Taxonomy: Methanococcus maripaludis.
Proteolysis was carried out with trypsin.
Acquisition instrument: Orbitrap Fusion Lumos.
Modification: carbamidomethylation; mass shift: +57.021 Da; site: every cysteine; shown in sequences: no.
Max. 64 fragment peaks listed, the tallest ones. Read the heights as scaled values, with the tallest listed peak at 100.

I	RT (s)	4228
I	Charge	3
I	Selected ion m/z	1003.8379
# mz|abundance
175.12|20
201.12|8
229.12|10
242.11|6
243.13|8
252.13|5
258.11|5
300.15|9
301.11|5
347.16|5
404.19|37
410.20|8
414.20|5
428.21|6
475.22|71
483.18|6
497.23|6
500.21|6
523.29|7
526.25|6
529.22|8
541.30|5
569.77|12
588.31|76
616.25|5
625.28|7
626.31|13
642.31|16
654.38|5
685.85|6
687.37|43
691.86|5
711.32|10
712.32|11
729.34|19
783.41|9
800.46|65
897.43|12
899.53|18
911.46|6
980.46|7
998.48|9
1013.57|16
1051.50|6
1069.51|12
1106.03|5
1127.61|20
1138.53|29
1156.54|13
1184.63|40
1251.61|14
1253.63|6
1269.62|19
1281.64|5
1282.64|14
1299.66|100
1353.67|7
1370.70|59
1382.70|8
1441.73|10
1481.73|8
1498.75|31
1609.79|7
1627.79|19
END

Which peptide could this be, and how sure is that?
IDIGNESPATASLIEGAAN[Deamidated]GNNVLVIAGGDR
Certainty: 0.99

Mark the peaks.
175.12 -> y_1 | 201.12 -> a_2 | 229.12 -> b_2 | 243.13 -> int IE | 258.11 -> int EGA | 300.15 -> int IEG | 301.11 -> int GNE | 347.16 -> y_3 | 404.19 -> y_4 | 414.20 -> int IGNE | 428.21 -> int PATAS | 475.22 -> y_5 | 541.30 -> int PATASL | 588.31 -> y_6 | 625.28 -> b_6-NH3 | 642.31 -> b_6 | 685.85 -> y_14 2+ | 687.37 -> y_7 | 711.32 -> b_7-H2O | 729.34 -> b_7 | 800.46 -> y_8 | 897.43 -> b_9 | 899.53 -> y_9 | 980.46 -> b_10-H2O | 998.48 -> b_10 | 1013.57 -> y_10 | 1051.50 -> b_11-H2O | 1069.51 -> b_11 | 1127.61 -> y_11 | 1138.53 -> b_12-H2O | 1156.54 -> b_12 | 1184.63 -> y_12 | 1251.61 -> b_13-H2O | 1269.62 -> b_13 | 1281.64 -> y_13-H2O | 1282.64 -> y_13-NH3 | 1299.66 -> y_13 | 1353.67 -> y_14-NH3 | 1370.70 -> y_14 | 1382.70 -> b_14 | 1441.73 -> y_15 | 1481.73 -> y_16-NH3 | 1498.75 -> y_16 | 1609.79 -> y_17-H2O | 1627.79 -> y_17

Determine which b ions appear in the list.
b2, b6, b7, b9, b10, b11, b12, b13 and b14.